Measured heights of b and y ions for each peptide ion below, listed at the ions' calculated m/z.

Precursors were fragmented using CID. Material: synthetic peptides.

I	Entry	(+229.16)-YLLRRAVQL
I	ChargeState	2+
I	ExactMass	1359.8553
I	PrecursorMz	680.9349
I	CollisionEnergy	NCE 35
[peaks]
• (260.160,3.00) "y2"
• (359.229,2.00) "y3"
• (388.255,3.00) "b4++"
• (393.234,22.00) "b1"
• (428.280,3.00) "y7++"
• (430.266,1.00) "y4"
• (466.306,22.00) "b5++"
• (484.822,14.00) "y8++"
• (501.824,16.00) "b6++"
• (506.318,18.99) "b2"
• (551.358,41.99) "b7++"
• (586.367,34.01) "y5"
• (615.388,100.00) "b8++"
• (619.402,18.01) "b3"
• (742.468,8.00) "y6"
• (775.503,18.01) "b4"
• (855.552,8.00) "y7"
• (931.604,2.00) "b5"
• (968.636,22.00) "y8"
• (1002.641,2.00) "b6"
• (1101.709,2.00) "b7"

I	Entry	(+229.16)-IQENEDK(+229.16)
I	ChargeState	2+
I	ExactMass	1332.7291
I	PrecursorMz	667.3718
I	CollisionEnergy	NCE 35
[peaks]
• (343.254,19.76) "b1"
• (376.276,100.00) "y1"
• (432.219,8.14) "y5++"
• (471.313,30.22) "b2"
• (491.303,29.08) "y2"
• (496.248,19.76) "y6++"
• (600.355,48.83) "b3"
• (620.345,58.15) "y3"
• (714.398,18.60) "b4"
• (734.388,34.89) "y4"
• (843.441,18.60) "b5"
• (863.431,29.08) "y5"
• (958.468,86.04) "b6"
• (991.489,33.72) "y6"

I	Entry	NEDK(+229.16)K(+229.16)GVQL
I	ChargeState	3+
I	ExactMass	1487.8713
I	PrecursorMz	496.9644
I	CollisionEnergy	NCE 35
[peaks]
• (244.093,3.00) "b2"
• (260.160,9.00) "y2"
• (359.120,6.00) "b3"
• (387.258,1.00) "y5++"
• (416.250,5.00) "y4"
• (537.321,14.00) "b5++"
• (565.832,9.00) "b6++"
• (615.366,100.00) "b7++"
• (623.400,10.00) "y7++"
• (679.396,5.00) "b8++"
• (687.922,2.00) "y8++"
• (716.378,2.00) "b4"
• (773.508,2.00) "y5"

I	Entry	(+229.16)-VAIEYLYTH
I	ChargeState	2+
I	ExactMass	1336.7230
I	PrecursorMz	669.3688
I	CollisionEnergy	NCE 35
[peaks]
• (257.124,21.00) "y2"
• (329.239,6.00) "b1"
• (400.276,6.00) "b2"
• (420.188,15.00) "y3"
• (513.360,9.00) "b3"
• (533.272,5.00) "y4"
• (642.402,60.99) "b4"
• (696.335,11.00) "y5"
• (805.466,56.98) "b5"
• (825.378,3.00) "y6"
• (918.550,100.00) "b6"
• (938.462,3.00) "y7"
• (1009.499,8.00) "y8"
• (1081.613,72.02) "b7"
• (1182.661,75.00) "b8"

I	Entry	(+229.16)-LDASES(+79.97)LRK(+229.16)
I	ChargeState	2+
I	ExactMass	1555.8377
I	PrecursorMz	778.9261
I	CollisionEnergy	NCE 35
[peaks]
• (343.254,11.00) "b1"
• (376.276,40.99) "y1"
• (458.281,100.00) "b2"
• (514.771,2.00) "y6++"
• (529.318,10.00) "b3"
• (532.377,15.00) "y2"
• (550.289,11.00) "y7++"
• (591.292,10.00) "b8++"
• (607.803,5.00) "y8++"
• (616.350,7.00) "b4"
• (645.461,52.00) "y3"
• (745.393,54.00) "b5"
• (812.459,18.99) "y4"
• (912.391,3.00) "b6"
• (941.502,3.00) "y5"
• (1028.534,5.00) "y6"
• (1099.571,47.00) "y7"
• (1181.577,18.99) "b8"
• (1214.598,5.00) "y8"

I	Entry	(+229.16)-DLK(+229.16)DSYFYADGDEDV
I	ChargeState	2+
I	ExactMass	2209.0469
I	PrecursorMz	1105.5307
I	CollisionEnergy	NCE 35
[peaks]
• (345.197,3.00) "b1"
• (458.281,2.00) "b2"
• (649.231,1.00) "y6"
• (664.369,12.00) "b7++"
• (720.268,2.00) "y7"
• (745.900,11.00) "b8++"
• (781.419,14.00) "b9++"
• (815.539,2.00) "b3"
• (838.932,100.00) "b10++"
• (867.443,4.00) "b11++"
• (876.894,1.00) "y13++"
• (883.332,3.00) "y8"
• (924.956,54.00) "b12++"
• (930.566,28.00) "b4"
• (989.478,17.00) "b13++"
• (1017.598,2.00) "b5"
• (1030.400,4.00) "y9"
• (1046.991,60.99) "b14++"
• (1180.661,4.00) "b6"
• (1280.495,3.00) "y11"
• (1327.730,8.00) "b7"
• (1490.793,5.00) "b8"
• (1561.830,3.00) "b9"
• (1676.857,1.00) "b10"
• (1865.864,3.00) "y14"

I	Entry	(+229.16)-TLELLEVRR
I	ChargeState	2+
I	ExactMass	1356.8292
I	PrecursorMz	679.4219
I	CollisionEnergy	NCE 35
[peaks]
• (331.220,5.00) "y2"
• (430.288,16.00) "y3"
• (444.302,4.00) "b2"
• (457.775,5.00) "y7++"
• (514.317,3.00) "y8++"
• (559.331,4.00) "y4"
• (573.345,22.00) "b3"
• (592.366,21.00) "b8++"
• (672.415,5.00) "y5"
• (686.429,6.00) "b4"
• (785.499,13.00) "y6"
• (799.513,13.00) "b5"
• (914.542,4.00) "y7"
• (928.555,48.00) "b6"
• (1027.626,17.00) "y8"
• (1183.725,100.00) "b8"

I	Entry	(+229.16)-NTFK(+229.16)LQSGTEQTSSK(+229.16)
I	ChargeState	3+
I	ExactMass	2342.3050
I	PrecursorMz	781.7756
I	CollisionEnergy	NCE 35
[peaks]
• (344.213,12.96) "b1"
• (376.276,20.37) "y1"
• (445.261,11.11) "b2"
• (463.308,25.93) "y2"
• (475.297,29.64) "b4++"
• (531.839,40.75) "b5++"
• (550.340,51.86) "y3"
• (592.329,9.26) "b3"
• (595.869,100.00) "b6++"
• (639.385,57.42) "b7++"
• (641.328,1.85) "y10++"
• (651.387,57.42) "y4"
• (667.895,24.07) "b8++"
• (697.870,3.70) "y11++"
• (718.419,55.57) "b9++"
• (846.970,94.43) "b11++"
• (876.499,24.07) "y12++"
• (897.494,35.18) "b12++"
• (908.489,33.33) "y6"
• (941.010,25.93) "b13++"
• (949.587,20.37) "b4"
• (984.526,7.41) "b14++"
• (1000.557,35.18) "y14++"
• (1009.536,16.66) "y7"
• (1062.671,16.66) "b5"
• (1066.558,27.78) "y8"
• (1153.590,40.75) "y9"
• (1190.730,9.26) "b6"
• (1277.762,3.70) "b7"
• (1281.648,9.26) "y10"
• (1334.783,3.70) "b8"
• (1394.732,7.41) "y11"
• (1564.874,3.70) "b10"

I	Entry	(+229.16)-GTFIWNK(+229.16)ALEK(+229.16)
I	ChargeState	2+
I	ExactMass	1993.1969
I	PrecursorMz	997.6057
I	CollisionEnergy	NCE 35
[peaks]
• (376.276,52.98) "y1"
• (388.239,17.00) "b2"
• (505.318,26.00) "y2"
• (523.852,7.00) "y5++"
• (535.308,50.00) "b3"
• (580.874,5.00) "y6++"
• (618.402,29.00) "y3"
• (648.392,58.98) "b4"
• (653.390,12.00) "b7++"
• (673.913,26.00) "y7++"
• (688.908,23.00) "b8++"
• (689.440,56.98) "y4"
• (730.456,23.00) "y8++"
• (745.450,20.00) "b9++"
• (803.990,12.00) "y9++"
• (809.971,58.98) "b10++"
• (834.471,34.01) "b5"
• (854.514,26.00) "y10++"
• (948.514,31.01) "b6"
• (1046.697,35.01) "y5"
• (1160.740,54.98) "y6"
• (1305.772,39.99) "b7"
• (1346.820,100.00) "y7"
• (1376.809,25.00) "b8"
• (1459.904,32.01) "y8"
• (1489.893,26.00) "b9"
• (1606.972,11.00) "y9"
• (1618.936,66.02) "b10"
• (1708.020,3.00) "y10"

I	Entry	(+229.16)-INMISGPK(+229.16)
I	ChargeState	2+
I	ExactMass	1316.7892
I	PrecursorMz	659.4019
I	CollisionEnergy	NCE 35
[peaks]
• (343.254,27.00) "b1"
• (376.276,12.00) "y1"
• (457.297,34.01) "b2"
• (473.328,32.01) "y2"
• (530.350,37.99) "y3"
• (588.338,56.98) "b3"
• (617.382,100.00) "y4"
• (701.422,54.00) "b4"
• (730.466,37.99) "y5"
• (788.454,32.01) "b5"
• (845.475,20.00) "b6"
• (861.507,23.00) "y6"
• (942.528,2.00) "b7"
• (975.549,60.99) "y7"